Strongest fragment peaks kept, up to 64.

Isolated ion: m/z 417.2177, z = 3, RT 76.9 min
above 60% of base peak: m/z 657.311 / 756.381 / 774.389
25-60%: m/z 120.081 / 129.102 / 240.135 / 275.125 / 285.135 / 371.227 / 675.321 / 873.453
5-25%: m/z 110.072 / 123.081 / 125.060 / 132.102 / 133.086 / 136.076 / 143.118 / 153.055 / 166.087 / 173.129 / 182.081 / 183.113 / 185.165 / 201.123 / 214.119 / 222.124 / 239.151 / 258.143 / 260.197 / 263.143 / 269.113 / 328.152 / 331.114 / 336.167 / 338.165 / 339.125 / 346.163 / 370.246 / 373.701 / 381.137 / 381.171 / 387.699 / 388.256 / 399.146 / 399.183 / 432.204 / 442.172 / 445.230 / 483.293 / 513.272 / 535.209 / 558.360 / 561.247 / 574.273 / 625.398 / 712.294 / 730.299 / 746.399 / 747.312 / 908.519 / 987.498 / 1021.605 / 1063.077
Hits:
1. HHAVETVVNML - very strong, 99%
Chemical formula: C54H88N16O16S
Calculated mass: 1248.6285 Da
Error: +2.2 ppm
Share of listed intensity explained: 49%
Cleavages seen: 9 of 10
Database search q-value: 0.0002
Organism: Homo sapiens
Measured neutral mass: 1248.631 Da
Fragment annotation:
110.072: immonium H
132.102: y1+
173.129: int. TV-CO
183.113: int. TV-H2O
201.123: int. TV
214.119: int. VN
263.143: y2+
275.125: b2+
328.152: b3-H2O+
338.165: b6++
346.163: b3+
387.699: b7++
445.230: b4+
574.273: b5+
657.311: b6-H2O+
675.321: b6+
746.399: a7+
756.381: b7-H2O+
774.389: b7+
873.453: b8+
987.498: b9+

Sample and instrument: The origin of the sample is Homo sapiens. These are peptides measured without any protease digest. Source instrument: Orbitrap Ascend.